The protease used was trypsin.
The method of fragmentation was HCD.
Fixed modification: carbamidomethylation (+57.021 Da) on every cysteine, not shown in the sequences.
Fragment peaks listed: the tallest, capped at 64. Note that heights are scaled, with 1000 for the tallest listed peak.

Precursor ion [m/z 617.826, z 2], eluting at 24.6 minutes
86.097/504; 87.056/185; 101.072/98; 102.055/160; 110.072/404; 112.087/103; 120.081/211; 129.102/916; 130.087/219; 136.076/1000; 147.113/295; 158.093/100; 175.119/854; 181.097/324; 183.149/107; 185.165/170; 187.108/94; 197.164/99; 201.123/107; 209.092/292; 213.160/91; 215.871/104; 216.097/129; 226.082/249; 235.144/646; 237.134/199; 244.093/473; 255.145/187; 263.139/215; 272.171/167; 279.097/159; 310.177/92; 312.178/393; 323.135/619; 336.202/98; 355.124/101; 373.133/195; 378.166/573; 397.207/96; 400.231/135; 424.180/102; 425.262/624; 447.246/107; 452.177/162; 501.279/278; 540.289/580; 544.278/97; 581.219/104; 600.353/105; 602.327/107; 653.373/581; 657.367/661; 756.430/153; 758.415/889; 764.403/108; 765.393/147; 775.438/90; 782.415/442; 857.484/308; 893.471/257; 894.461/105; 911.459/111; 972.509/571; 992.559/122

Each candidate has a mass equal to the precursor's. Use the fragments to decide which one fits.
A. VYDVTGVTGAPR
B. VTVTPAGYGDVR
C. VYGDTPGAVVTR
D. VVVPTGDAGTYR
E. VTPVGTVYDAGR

Answer: A
Matched b and y fragment ions: 11 for A, 2 for B, 3 for C, 1 for D and 2 for E.

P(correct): 99%
Peaks accounted for:
| m/z | ion |
|---|---|
| 175.119 | y1 |
| 272.171 | y2 |
| 400.231 | y4 |
| 501.279 | y5 |
| 600.353 | y6 |
| 657.367 | y7 |
| 758.415 | y8 |
| 857.484 | y9 |
| 972.509 | y10 |
| 263.139 | b2 |
| 378.166 | b3 |
| 158.093 | y1-NH3 |
| 255.145 | y2-NH3 |
| 235.144 | a2 |
| 112.087 | immonium R-NH3 |
| 136.076 | immonium Y |